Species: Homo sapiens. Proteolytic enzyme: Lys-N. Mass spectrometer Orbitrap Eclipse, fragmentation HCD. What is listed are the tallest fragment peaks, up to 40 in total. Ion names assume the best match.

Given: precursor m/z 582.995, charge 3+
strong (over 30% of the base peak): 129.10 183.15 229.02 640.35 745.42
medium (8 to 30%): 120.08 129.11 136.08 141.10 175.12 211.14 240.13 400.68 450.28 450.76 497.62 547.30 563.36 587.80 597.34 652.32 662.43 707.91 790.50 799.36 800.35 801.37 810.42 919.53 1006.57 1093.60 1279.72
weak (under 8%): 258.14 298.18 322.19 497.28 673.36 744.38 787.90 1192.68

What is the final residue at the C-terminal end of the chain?
R (arginine).

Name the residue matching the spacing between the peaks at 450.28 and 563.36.
The residue mass of leucine or isoleucine (L/I) is 113.08, which matches the gap of 113.08.

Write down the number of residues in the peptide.
15 residues.

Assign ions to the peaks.
175.12 -> y1 +R, 322.19 -> y2 +F, 450.28 -> y3 +K, 563.36 -> y4 +L, 662.43 -> y5 +V, 790.50 -> y6 +Q, 919.53 -> y7 +E, 1006.57 -> y8 +S, 1093.60 -> y9 +S, 547.30 -> y9^2, 1192.68 -> y10 +V, 1279.72 -> y11 +S, 640.35 -> y11^2, 745.42 -> y13^2 +PI, 258.14 -> b2 +KE, 240.13 -> b2-H2O, 183.15 -> internal-PI-CO, 211.14 -> internal-PI, 298.18 -> internal-PIS, 120.08 -> imm F, 129.11 -> imm R

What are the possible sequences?
KEPISVSSEQVLKFR (prob. 99%)

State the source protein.
Carbonic anhydrase 2 (CA2, P00918), residues 212 to 226.

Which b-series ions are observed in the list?
b2.

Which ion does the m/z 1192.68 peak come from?
The signal at m/z 1192.68 corresponds to y10, namely the last 10 residues (VSSEQVLKFR), charge 1+.